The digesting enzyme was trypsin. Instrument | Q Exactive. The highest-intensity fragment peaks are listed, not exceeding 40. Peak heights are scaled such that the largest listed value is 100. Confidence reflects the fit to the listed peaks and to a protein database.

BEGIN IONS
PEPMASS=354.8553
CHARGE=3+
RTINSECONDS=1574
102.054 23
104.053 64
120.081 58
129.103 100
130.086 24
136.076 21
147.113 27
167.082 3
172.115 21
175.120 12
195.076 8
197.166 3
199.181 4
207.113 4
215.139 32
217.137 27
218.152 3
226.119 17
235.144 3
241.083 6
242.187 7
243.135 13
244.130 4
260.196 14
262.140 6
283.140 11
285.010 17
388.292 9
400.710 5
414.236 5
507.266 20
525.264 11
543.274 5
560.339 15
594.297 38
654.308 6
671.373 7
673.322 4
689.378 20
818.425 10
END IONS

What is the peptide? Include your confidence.
MLEEGDKLK (prob. 0.99)

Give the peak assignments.
129.103 (y1-H2O) | 104.053 (M immonium) | 217.137 (a2) | 147.113 (y1) | 130.086 (y1-NH3) | 102.054 (E immonium) | 689.378 (y6) | 560.339 (y5) | 260.196 (y2) | 818.425 (y7) | 388.292 (y3) | 242.187 (y2-H2O) | 671.373 (y6-H2O) | 414.236 (int GDKL) | 400.710 (y7-H2O++)